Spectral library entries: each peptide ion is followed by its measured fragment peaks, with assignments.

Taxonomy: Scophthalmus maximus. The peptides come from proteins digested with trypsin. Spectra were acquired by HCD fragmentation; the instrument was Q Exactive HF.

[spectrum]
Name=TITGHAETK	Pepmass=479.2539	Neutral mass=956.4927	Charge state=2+
110.071=5.5 Imm-H
129.066=1.3
129.102=7.2 y(1)-H2O
130.086=2.6 y(1)-NH3
142.122=2.4
143.118=2.2
147.113=5.7 y(1)
158.092=5.1
175.119=2.4
185.092=1.1
186.087=1.8
187.144=100.0 a(2)
209.102=1.1 HA internal
215.139=17.5 b(2)
219.117=1.3
230.149=1.6 y(2)-H2O
240.099=1.1
248.161=9.6 y(2)
293.155=2.6 y(5)++
296.135=2.7 TGH internal
316.186=1.6 b(3)
321.665=2.3 y(6)++
338.149=1.2 HAE internal
359.191=1.5 y(3)-H2O
363.183=2.4 y(7)-H2O++
367.173=4.3 TGHA internal
372.188=13.9 y(7)++
377.198=1.6 y(3)
386.182=8.4
395.166=1.4 GHAE internal
415.227=1.7
428.733=3.9 y(8)++
446.712=1.9
447.221=2.4
448.239=6.0 y(4)
449.236=1.3
470.250=5.6 precursor-H2O++
496.215=9.8
510.265=2.4 b(5)
572.248=1.0
579.252=2.3
581.304=1.5 b(6)
585.300=6.3 y(5)
587.273=2.0
597.264=5.3
624.308=1.4 y(6)-H2O
642.320=13.1 y(6)
674.303=3.9
692.331=1.5 b(7)-H2O
699.331=1.1
710.335=4.9
725.357=7.5 y(7)-H2O
743.368=74.7 y(7)
743.540=1.5
771.358=6.7
811.403=1.3 b(8)
829.438=2.6
856.446=2.1 y(8)
Reliability: confident, 99%